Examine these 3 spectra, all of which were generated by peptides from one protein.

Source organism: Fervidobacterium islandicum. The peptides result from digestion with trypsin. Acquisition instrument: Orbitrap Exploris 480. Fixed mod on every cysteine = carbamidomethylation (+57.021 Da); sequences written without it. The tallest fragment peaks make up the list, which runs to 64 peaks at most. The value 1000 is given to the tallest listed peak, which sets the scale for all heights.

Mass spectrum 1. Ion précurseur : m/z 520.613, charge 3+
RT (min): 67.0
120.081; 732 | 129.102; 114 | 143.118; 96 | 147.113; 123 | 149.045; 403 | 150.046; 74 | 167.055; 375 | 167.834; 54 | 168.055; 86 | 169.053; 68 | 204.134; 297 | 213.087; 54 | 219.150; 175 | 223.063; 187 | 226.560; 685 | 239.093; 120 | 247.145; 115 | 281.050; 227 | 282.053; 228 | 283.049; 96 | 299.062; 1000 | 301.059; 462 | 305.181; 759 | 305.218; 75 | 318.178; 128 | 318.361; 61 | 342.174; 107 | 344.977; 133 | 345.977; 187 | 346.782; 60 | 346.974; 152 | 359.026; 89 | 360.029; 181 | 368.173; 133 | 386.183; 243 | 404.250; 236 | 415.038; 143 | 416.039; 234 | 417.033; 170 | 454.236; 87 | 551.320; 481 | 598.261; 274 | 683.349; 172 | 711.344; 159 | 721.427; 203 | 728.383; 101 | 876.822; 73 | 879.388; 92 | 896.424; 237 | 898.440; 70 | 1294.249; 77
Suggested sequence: FTHPDLQGIFVTGK
Estimated confidence: 99%
Not ruled out: none close
Ions assigned: imm F = 120.081, y1-H2O = 129.102, y1 = 147.113, y2 = 204.134, y3 = 305.181, int(GIF) = 318.178, b3-H2O = 368.173, b3 = 386.183, y4 = 404.250, y5 = 551.320, b5 = 598.261, a6 = 683.349, b6 = 711.344, y7 = 721.427, b8 = 896.424

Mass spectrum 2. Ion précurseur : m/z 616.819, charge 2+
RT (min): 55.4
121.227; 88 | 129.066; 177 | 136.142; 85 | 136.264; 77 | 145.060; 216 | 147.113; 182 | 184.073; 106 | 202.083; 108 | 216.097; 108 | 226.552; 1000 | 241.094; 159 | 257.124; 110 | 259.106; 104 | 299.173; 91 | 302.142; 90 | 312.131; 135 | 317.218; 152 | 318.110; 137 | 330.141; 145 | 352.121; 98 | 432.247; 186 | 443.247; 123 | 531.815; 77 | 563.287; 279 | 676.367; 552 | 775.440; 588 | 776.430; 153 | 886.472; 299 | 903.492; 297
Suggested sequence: GGSGAQVLMDAVK
Estimated confidence: 99%
Not ruled out: none close
Ions assigned: int(GA) = 129.066, int(GS) = 145.060, y1 = 147.113, b3-H2O = 184.073, b3 = 202.083, int(SGA) = 216.097, b4-H2O = 241.094, int(GAQ) = 257.124, b4 = 259.106, int(AQV) = 299.173, b5-H2O = 312.131, y3 = 317.218, int(MDA) = 318.110, b5 = 330.141, y4 = 432.247, y8-H2O(2+) = 443.247, y5 = 563.287, y6 = 676.367, y7 = 775.440, y8-NH3 = 886.472, y8 = 903.492

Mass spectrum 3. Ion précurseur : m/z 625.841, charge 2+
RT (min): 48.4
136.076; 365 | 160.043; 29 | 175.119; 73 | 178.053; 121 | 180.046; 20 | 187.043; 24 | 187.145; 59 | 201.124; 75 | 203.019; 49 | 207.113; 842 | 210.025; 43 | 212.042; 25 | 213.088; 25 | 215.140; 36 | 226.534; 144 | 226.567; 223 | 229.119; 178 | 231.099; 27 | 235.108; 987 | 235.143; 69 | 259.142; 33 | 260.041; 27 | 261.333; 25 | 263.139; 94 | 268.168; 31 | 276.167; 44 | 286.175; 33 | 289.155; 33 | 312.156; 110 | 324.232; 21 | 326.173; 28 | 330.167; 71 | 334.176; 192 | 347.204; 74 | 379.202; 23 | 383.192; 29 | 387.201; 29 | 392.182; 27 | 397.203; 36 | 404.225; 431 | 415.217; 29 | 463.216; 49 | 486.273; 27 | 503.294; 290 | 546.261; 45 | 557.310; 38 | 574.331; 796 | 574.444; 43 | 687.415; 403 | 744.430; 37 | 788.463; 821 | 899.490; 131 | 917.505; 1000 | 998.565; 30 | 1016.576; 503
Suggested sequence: AYVETIAVGATR
Estimated confidence: 99%
Not ruled out: none close
Ions assigned: imm Y = 136.076, y1 = 175.119, int(TI-CO) = 187.145, int(VE-CO) = 201.124, a2 = 207.113, int(ET-H2O) = 213.088, int(TI) = 215.140, int(VE) = 229.119, int(ET) = 231.099, b2 = 235.108, int(YV-CO) = 235.143, y2-NH3 = 259.142, int(YV) = 263.139, int(TIA-H2O) = 268.168, y2 = 276.167, int(TIA) = 286.175, int(VET-H2O) = 312.156, int(VET) = 330.167, b3 = 334.176, y3 = 347.204, y4-NH3 = 387.201, int(YVE) = 392.182, y4 = 404.225, int(ETIA) = 415.217, b4 = 463.216, y5 = 503.294, b5-H2O = 546.261, y6-NH3 = 557.310, y6 = 574.331, y7 = 687.415, y8 = 788.463, y9-H2O = 899.490, y9 = 917.505, y10-H2O = 998.565, y10 = 1016.576

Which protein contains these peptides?
S8 family serine peptidase (NA23_05775, A0AAI8CLQ9).

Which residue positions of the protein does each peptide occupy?
FTHPDLQGIFVTGK (159-172), GGSGAQVLMDAVK (257-269), AYVETIAVGATR (295-306).

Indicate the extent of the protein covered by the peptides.
Residue count: 39 covered of 439 total (9%).